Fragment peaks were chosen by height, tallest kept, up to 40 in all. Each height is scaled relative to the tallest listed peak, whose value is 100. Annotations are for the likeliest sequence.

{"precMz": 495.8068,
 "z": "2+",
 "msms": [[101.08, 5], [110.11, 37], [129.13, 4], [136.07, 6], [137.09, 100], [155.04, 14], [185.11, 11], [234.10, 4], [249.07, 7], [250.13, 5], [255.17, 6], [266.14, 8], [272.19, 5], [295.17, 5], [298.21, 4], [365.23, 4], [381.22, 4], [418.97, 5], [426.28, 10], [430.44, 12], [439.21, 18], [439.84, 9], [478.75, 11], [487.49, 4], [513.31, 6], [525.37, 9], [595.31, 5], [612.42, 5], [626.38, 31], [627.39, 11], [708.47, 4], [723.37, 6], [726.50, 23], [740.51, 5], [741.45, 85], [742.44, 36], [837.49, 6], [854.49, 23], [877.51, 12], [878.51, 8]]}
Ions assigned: 185.11 y1 +R(+10.01), 426.28 y3 +LQ, 525.37 y4 +V, 626.38 y5 +T, 741.45 y6 +D, 877.51 y7 +K(+8.01), 439.21 y7++, 365.23 b3 +IK(+8.01)D, 295.17 y2-H2O, 723.37 y6-H2O, 430.44 y7-H2O++, 627.39 y5 iso1, 742.44 y6 iso1, 878.51 y7 iso1
Peptide call: IK(+8.01)DTVLQR(+10.01)
How sure: 0.99
Chemical formula: C30[13C]12H77N7[15N]6O13; Monoisotopic mass: 989.5988 Da; Precursor error: +0.2 ppm; Explained intensity: 45%; Cleavages seen: 6 of 7; From protein: Trifunctional purine biosynthetic protein adenosine-3 (GART, P22102); Order not shown by the fragments: L6-Q7

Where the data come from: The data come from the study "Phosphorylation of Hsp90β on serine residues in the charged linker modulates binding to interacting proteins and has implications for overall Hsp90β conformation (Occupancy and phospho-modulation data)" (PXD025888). Sample origin: Homo sapiens. Spectra from Orbitrap Fusion. Fragment masses are of low resolution, good to about 0.5 m/z.